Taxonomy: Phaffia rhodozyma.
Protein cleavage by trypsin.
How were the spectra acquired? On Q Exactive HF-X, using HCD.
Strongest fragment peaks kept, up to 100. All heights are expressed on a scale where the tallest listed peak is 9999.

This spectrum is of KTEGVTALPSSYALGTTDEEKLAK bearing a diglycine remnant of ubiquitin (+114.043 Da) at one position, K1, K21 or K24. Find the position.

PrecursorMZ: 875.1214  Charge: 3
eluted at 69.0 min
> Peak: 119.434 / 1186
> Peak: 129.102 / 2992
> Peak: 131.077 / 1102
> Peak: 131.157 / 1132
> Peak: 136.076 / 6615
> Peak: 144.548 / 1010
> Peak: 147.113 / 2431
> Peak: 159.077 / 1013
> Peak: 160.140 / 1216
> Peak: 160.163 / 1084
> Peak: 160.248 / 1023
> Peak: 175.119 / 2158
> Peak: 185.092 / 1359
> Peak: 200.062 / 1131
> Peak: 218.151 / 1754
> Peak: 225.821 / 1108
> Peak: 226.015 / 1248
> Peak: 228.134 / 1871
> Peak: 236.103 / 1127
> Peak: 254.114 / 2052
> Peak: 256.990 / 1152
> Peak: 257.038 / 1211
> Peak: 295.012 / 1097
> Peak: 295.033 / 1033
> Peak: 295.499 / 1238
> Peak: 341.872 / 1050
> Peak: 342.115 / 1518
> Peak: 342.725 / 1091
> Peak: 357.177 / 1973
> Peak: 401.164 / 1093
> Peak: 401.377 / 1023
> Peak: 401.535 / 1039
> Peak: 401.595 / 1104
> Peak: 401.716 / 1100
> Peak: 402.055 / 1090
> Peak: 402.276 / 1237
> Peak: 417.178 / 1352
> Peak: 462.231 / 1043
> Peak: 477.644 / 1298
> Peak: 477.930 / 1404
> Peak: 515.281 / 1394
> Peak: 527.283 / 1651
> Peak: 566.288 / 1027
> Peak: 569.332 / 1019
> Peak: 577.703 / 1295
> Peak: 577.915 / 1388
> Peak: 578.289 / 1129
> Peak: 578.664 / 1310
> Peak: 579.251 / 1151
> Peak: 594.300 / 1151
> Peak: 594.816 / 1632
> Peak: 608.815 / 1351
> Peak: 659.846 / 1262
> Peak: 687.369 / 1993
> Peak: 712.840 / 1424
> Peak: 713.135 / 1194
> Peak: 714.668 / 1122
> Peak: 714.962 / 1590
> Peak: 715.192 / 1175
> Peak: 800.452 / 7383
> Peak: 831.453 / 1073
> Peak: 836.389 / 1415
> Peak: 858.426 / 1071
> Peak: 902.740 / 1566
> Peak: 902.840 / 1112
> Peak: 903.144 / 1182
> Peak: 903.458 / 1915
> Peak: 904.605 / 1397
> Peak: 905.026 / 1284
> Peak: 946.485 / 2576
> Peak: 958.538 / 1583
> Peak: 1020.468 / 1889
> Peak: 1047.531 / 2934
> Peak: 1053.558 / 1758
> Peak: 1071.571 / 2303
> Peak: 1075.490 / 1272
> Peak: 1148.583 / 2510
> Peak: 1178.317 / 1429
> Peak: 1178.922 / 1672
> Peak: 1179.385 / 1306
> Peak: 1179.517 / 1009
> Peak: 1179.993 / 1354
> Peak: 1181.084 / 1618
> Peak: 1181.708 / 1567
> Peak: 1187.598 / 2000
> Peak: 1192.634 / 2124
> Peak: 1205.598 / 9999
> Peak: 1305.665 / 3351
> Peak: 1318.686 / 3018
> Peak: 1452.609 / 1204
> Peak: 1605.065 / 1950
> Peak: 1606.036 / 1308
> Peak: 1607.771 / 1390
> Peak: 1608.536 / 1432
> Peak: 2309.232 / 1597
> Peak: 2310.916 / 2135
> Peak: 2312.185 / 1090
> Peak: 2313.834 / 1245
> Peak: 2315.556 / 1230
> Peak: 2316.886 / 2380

y1 at 147.113 and y2 at 218.151: consistent with K21, not with K24. With the modification on K21 there is a fit to b8 at 800.452, y10 at 1205.598 and b13 at 1305.665; with it on K1 there is not. The position is K21, as in KTEGVTALPSSYALGTTDEEK[GG]LAK.

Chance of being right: 0.99
Peak annotations: 1205.598 y10, 800.452 b8, 136.076 imm Y, 1305.665 b13, 1318.686 y11, 129.102 y1-18, 1047.531 y8, 946.485 y7, 1148.583 y9, 147.113 y1, 1071.571 b11, 1187.598 y10-18, 687.369 b7, 903.458 y16-18^2, 1053.558 b11-18, 218.151 y2, 527.283 b11-18^2, 515.281 b5, 608.815 b12-18^2, 659.846 y11^2, 594.300 y10-18^2, 831.453 y6, 566.288 y9-17^2